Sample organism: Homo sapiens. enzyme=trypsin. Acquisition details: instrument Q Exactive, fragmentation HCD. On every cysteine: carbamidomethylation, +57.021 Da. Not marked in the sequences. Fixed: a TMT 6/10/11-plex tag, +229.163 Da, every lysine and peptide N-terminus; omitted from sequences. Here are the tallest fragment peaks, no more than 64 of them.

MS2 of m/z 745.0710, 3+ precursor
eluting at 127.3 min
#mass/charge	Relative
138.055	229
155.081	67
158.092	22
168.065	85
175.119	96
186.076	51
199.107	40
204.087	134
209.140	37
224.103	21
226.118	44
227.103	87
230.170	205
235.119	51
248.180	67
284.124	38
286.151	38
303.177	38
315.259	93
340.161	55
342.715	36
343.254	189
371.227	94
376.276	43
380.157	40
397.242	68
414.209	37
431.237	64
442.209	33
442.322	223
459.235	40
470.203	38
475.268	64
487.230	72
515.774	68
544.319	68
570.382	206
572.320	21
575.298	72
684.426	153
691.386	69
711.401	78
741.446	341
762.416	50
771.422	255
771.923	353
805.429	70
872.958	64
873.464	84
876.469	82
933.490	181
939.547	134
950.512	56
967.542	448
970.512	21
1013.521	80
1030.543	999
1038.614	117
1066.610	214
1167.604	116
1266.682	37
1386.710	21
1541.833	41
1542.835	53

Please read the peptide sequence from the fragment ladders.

Precursor (3+) at m/z 745.0710: neutral mass 2232.191 Da.

Reading the y ions from the C-terminus, with water plus a proton (19.018) as the start:
y1 175.119: +156.101 = R
y2 303.177: +128.058 = Q
y3 431.237: +128.060 = Q
y4 544.319: +113.082 = L/I
y5 691.386: +147.067 = F
y6 805.429: +114.043 = N
y7 876.469: +71.040 = A
y8 933.490: +57.021 = G
y9 1030.543: +97.053 = P
y10 1167.604: +137.061 = H
y11 1266.682: +99.078 = V
Step from the final y ion to the whole peptide (MH+): 966.52 = a gap that this step does not resolve

We read the b series from the N-terminus, starting from a proton (1.007):
b1 343.254: +342.247 = L/I with the terminal +229.16
b2 442.322: +99.068 = V
b3 570.382: +128.060 = Q
b4 684.426: +114.044 = N
b5 741.446: +57.020 = G
b7 967.542: +226.096 = possibly E + P
b8 1066.610: +99.068 = V
b(n) 1542.835: +476.225 = a gap that this step does not resolve

Combined: LVQNG[gap 226.096]VHPGANFLQQR. These steps give only the mass of each gap. Mass does not tell L from I, so L stands for either.

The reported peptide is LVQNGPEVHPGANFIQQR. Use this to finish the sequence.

226.096: PE, 226.095 by calculation
Peptide mass: 2232.197 Da (calculated).

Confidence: very strong
What each peak is:
175.12  y1
303.18  y2
431.24  y3
544.32  y4
691.39  y5
805.43  y6
876.47  y7
933.49  y8
1030.54  y9
515.77  y9²⁺
1167.60  y10
1266.68  y11
343.25  b1
442.32  b2
570.38  b3
684.43  b4
741.45  b5
967.54  b7
1066.61  b8
1542.84  b13
158.09  y1-NH3
286.15  y2-NH3
414.21  y3-NH3
1013.52  y9-NH3
950.51  b7-NH3
315.26  a1
939.55  a7
1038.61  a8
155.08  GP internal
199.11  PE-CO internal
226.12  PGA internal
227.10  PE internal
235.12  HP internal
284.12  GPE internal
340.16  PGAN internal
487.23  PGANF internal
230.17  whole tag